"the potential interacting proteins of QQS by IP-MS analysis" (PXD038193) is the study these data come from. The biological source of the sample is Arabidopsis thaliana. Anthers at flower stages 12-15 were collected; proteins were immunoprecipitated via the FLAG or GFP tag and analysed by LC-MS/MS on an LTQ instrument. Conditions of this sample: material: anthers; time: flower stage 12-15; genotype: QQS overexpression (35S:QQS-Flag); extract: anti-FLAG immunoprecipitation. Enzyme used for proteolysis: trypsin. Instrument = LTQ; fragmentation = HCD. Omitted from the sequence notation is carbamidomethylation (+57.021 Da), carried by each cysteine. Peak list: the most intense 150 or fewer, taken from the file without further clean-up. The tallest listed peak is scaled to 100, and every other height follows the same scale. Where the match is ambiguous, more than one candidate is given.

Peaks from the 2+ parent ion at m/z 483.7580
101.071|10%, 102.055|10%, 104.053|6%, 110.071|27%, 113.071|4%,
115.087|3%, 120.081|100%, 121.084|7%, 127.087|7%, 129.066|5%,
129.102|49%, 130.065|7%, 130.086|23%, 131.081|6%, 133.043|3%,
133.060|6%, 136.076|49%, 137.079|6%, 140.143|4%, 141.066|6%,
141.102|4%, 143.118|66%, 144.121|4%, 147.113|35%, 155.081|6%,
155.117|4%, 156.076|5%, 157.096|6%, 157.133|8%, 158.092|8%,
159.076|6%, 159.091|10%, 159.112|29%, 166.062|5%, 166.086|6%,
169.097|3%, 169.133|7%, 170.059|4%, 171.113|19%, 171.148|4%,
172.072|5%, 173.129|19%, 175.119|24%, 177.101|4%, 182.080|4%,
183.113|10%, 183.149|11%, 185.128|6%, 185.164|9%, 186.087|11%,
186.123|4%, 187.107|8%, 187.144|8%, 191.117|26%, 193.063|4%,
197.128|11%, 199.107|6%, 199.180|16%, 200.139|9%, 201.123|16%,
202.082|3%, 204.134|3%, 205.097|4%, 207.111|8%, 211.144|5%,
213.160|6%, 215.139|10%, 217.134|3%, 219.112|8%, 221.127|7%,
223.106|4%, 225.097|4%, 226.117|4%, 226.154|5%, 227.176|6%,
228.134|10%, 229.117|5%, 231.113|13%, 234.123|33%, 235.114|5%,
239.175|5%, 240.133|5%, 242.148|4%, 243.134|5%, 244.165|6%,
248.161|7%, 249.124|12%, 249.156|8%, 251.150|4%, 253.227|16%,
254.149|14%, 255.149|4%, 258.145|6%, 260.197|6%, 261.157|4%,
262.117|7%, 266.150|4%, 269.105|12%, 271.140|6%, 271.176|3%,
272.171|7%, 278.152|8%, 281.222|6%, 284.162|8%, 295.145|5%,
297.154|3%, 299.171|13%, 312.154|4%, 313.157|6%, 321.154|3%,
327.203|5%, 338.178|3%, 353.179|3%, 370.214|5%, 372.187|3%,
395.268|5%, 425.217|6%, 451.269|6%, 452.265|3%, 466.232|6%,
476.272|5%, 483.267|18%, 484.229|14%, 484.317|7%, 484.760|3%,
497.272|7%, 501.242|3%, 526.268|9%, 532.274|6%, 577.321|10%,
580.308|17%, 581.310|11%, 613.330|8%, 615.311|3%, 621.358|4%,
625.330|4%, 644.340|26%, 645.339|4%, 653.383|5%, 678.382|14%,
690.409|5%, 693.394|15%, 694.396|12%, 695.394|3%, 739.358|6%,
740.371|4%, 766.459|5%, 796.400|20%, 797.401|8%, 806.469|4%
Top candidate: GLGNVTFMK
Reliability: almost certain, 99%
Modifications: none | Mass error: +1.0 ppm | Backbone bonds with an ion: 7 of 8 | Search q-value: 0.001 | Observed mass: 965.501 Da
Assigned peaks:
| m/z | ion |
|---|---|
| 147.11 | y1 |
| 278.15 | y2 |
| 425.22 | y3 |
| 526.27 | y4 |
| 625.33 | y5 |
| 796.40 | y7 |
| 171.11 | b2 |
| 228.13 | b3 |
| 129.10 | y1-H2O |
| 130.09 | y1-NH3 |
| 143.12 | a2 |
| 200.14 | a3 |
| 271.14 | int. GNV |
| 372.19 | int. GNVT |
| 104.05 | imm. M |
| 120.08 | imm. F |
| 121.08 | imm. F isotope |
| 144.12 | a2 isotope |
| 797.40 | y7 isotope |